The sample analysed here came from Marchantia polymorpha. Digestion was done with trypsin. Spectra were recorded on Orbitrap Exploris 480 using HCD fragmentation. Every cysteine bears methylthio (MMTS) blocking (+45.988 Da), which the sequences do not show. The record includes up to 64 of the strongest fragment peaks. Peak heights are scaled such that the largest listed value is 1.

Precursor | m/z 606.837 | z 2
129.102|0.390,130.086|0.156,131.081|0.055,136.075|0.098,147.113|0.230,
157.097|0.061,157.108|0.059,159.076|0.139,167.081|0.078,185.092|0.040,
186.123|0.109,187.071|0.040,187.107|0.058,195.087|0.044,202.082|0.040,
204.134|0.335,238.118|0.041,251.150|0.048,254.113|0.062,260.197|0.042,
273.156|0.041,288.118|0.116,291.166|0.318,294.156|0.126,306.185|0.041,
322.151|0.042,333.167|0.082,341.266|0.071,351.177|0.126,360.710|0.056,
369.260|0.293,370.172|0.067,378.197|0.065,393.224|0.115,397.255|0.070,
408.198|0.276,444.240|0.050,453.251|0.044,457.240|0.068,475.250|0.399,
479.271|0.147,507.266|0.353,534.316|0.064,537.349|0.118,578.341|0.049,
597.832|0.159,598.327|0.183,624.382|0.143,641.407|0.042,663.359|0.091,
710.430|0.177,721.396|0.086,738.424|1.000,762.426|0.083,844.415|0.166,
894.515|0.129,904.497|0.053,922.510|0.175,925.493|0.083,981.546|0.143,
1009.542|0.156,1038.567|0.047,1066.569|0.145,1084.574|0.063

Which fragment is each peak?
147.11 [y1 +K], 204.13 [y2 +G], 291.17 [y3 +S], 378.20 [y4 +S], 475.25 [y5 +P], 844.42 [y9], 369.26 [b3 +RLV], 537.35 [b5 +PA], 624.38 [b6 +S], 738.42 [b7 +N], 922.51 [b9 +PS], 1009.54 [b10 +S], 1066.57 [b11 +G], 129.10 [y1-H2O], 130.09 [y1-NH3], 186.12 [y2-H2O], 187.11 [y2-NH3], 273.16 [y3-H2O], 457.24 [y5-H2O], 721.40 [b7-NH3], 360.71 [b7-H2O^2], 904.50 [b9-H2O], 341.27 [a3], 710.43 [a7], 894.52 [a9], 981.55 [a10], 1038.57 [a11], 597.83 [p-H2O^2], 598.33 [p-NH3^2], 131.08 [internal AS-CO], 157.10 [internal PS-CO], 159.08 [internal AS], 167.08 [internal PS-H2O], 185.09 [internal PS], 202.08 [internal SN], 370.17 [internal PASN]

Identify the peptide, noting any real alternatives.
#1 RLVPASNPSSGK: confident

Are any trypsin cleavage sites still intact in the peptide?
Missed cleavages: 1; C-terminal to R1.

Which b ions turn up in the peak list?
b3, b5, b6, b7, b9, b10 and b11.

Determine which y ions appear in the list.
y1, y2, y3, y4, y5 and y9.

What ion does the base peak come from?
m/z 738.424 is due to b7, that is, the first 7 residues (RLVPASN), charge 1+.